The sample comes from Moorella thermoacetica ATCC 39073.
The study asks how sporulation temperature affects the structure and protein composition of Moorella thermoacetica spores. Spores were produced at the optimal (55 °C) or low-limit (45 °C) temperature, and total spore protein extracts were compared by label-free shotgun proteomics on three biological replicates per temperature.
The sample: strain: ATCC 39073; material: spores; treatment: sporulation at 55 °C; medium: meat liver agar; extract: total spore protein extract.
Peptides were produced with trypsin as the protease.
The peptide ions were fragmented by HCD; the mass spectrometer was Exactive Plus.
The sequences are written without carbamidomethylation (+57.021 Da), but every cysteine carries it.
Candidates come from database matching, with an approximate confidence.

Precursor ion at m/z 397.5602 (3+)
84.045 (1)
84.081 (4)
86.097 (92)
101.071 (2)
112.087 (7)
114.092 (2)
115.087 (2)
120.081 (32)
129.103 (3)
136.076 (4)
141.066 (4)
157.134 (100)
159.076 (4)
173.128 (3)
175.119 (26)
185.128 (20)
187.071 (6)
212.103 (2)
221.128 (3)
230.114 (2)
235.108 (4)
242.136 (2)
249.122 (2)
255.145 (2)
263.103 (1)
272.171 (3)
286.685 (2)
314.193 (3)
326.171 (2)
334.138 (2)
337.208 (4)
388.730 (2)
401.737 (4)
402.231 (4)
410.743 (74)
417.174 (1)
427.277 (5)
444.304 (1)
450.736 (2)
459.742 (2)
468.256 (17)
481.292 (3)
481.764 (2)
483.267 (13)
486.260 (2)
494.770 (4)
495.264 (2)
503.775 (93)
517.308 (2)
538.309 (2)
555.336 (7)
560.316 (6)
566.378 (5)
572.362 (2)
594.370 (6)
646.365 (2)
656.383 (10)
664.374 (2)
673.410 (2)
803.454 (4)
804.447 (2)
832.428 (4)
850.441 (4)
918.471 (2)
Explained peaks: 175.119 [y1 +R]; 444.304 [y3 +IR]; 572.362 [y4 +Q]; 286.685 [y4++]; 673.410 [y5 +T]; 337.208 [y5++]; 410.743 [y6++ +F]; 468.256 [y7++ +D]; 503.775 [y8++ +A]; 560.316 [y9++ +I]; 185.128 [b2 +AI]; 314.193 [y2-NH3]; 427.277 [y3-NH3]; 555.336 [y4-NH3]; 656.383 [y5-NH3]; 803.454 [y6-NH3]; 401.737 [y6-H2O++]; 402.231 [y6-NH3++]; 918.471 [y7-NH3]; 459.742 [y7-NH3++]; 494.770 [y8-H2O++]; 495.264 [y8-NH3++]; 157.134 [a2]; 159.076 [int(AD-CO)]; 187.071 [int(AD)]; 212.103 [int(TQ-H2O)]; 221.128 [int(FT-CO)]; 230.114 [int(TQ)]; 235.108 [int(DF-CO)]; 249.122 [int(FT)]; 263.103 [int(DF)]; 334.138 [int(ADF)]; 84.045 [imm. Q-NH3]; 86.097 [imm. L/I]; 101.071 [imm. Q]; 112.087 [imm. R-NH3]; 120.081 [imm. F]
Candidate sequences:
1. AIADFTQIRR, probability 99%
Mods: none; Molecular formula: C52H87N17O15; Error: +1.7 ppm; Explained intensity: 87%; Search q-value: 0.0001; Neutral mass: 1189.659 Da; Stretches of unproven order: I8-R9